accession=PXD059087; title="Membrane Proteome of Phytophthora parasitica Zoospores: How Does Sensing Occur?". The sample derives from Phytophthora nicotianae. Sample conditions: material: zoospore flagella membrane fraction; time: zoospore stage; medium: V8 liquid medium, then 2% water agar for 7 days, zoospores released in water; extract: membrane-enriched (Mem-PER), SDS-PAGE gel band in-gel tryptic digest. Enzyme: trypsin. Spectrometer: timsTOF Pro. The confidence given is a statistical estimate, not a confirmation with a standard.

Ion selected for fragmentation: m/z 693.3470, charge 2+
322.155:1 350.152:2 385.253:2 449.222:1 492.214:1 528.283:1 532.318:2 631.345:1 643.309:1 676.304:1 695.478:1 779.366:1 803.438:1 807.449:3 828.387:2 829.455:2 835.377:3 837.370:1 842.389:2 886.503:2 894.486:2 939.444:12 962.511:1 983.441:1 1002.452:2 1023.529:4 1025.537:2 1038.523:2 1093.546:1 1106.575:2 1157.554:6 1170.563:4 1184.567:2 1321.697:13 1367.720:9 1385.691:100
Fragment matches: y3 = 385.253, b4 = 492.214, y4 = 532.318, b6-CH4SO = 643.309, y6 = 807.449, y7 = 894.486, b8-H2O = 983.441, y8 = 1023.529, b9-CH4SO = 1093.546, b9 = 1157.554, y9 = 1170.563, parent = 1385.691
Best hit: SKM(+15.99)ESQFFRPL (prob. 90%)
Modifications: oxidation on M3
Elemental formula: C62H96N16O18S
Calculated monoisotopic mass: 1384.6809 Da
Mass error: -1.1 ppm
Cleavages seen: 7 of 10
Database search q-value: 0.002
Termini: one end was not made by the enzyme